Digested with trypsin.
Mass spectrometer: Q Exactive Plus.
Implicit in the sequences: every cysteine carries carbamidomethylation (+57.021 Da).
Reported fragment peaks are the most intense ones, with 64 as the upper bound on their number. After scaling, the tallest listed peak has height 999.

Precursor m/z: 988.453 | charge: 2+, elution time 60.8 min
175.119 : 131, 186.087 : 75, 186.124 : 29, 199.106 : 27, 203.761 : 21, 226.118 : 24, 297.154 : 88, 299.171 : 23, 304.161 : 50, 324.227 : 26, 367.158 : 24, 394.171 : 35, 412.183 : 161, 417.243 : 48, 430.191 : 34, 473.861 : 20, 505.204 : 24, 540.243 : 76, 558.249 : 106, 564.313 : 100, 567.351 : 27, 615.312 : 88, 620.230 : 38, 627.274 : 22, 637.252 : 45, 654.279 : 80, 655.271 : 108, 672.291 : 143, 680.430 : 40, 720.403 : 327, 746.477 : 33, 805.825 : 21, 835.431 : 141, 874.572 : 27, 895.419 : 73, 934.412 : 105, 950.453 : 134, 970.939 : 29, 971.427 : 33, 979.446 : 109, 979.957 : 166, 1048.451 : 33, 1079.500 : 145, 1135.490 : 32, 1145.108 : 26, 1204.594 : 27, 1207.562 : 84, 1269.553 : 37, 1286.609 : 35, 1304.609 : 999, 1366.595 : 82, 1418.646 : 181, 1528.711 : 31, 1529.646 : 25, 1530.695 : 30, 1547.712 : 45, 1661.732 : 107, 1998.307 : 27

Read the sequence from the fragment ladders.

The uncharged mass of the precursor at m/z 988.453 (2+) is 1974.891 Da.

y ladder from the C-terminus, baseline water + proton = 19.018:
y1 175.119: +156.101 = R
y2 304.161: +129.042 = E
y3 417.243: +113.082 = L/I
y4 564.313: +147.070 = F
y? 720.403: +156.090 = tentatively R, or G + V, order unknown
y? 835.431: +115.028 = D
y? 950.453: +115.022 = D
y? 1079.500: +129.047 = E
y? 1207.562: +128.062 = Q
y? 1304.609: +97.047 = P
y? 1418.646: +114.037 = N
y? 1661.732: +243.086 = tentatively D + Q, or E + N, or G + W, order unknown
Between the last y ion and the whole peptide (MH+): 314.17 = tentatively K + W, order unknown

Here is the b series, read from the N-terminus and starting from a proton (1.007):
b? 430.191: +429.184 = an unread stretch
b? 558.249: +128.058 = Q
b? 672.291: +114.042 = N

From b 430.191, y 1661.732 and the neutral mass: 115.02 = D

So far the sequence reads [314.17 Da]DQNPQEDD[156.090 Da]FLER, with masses in place of the unread parts. Each L may be isoleucine.

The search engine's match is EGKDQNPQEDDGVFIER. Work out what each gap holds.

EGK accounts for the 314.17 gap (calc. 314.159).
GV accounts for the 156.090 gap (calc. 156.090).
Total: 1974.892 Da calculated, 1974.891 Da from the precursor.

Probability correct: 99%
Peak annotations: y1 (175.12) | int. GK (186.12) | int. PQ (226.12) | b3-H2O (297.15) | y2 (304.16) | b4-H2O (412.18) | y3 (417.24) | b4 (430.19) | b5-H2O (540.24) | b5 (558.25) | y4 (564.31) | b6-H2O (654.28) | b6-NH3 (655.27) | b6 (672.29) | y6 (720.40) | y7 (835.43) | y15^2 (895.42) | y8 (950.45) | parent-H2O^2 (979.45) | y9 (1079.50) | y10 (1207.56) | y11-H2O (1286.61) | y11 (1304.61) | y12 (1418.65) | y13-H2O (1528.71) | y14 (1661.73)